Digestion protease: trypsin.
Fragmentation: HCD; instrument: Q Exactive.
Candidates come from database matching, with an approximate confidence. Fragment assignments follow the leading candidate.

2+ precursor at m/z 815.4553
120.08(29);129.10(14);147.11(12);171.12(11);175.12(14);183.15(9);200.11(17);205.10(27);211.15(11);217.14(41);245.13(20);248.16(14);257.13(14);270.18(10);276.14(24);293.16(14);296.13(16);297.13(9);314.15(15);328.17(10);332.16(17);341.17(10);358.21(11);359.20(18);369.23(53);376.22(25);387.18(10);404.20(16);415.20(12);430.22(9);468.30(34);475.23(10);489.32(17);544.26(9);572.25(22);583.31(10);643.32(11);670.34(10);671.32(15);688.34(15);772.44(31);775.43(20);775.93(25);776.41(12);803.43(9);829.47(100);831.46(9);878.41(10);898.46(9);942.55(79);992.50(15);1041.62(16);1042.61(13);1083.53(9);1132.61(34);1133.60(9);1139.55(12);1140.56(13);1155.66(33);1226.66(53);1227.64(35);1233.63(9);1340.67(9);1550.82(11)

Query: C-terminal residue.
Lysine, symbol K.

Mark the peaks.
147.11 [y1], 248.16 [y2], 376.22 [y3], 489.32 [y4], 772.44 [y6], 829.47 [y7], 942.55 [y8], 1041.62 [y9], 1155.66 [y10], 205.10 [b2], 276.14 [b3], 404.20 [b4], 475.23 [b5], 688.34 [b7], 129.10 [y1-H2O], 358.21 [y3-H2O], 359.20 [y3-NH3], 387.18 [b4-NH3], 572.25 [b6-NH3], 670.34 [b7-H2O], 671.32 [b7-NH3], 171.12 [internal-IG], 200.11 [internal-AQ], 257.13 [internal-GAQ], 270.18 [internal-VIG], 120.08 [imm F]

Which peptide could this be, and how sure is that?
1. FGAQANVIGPWIQTK (prob. 0.99)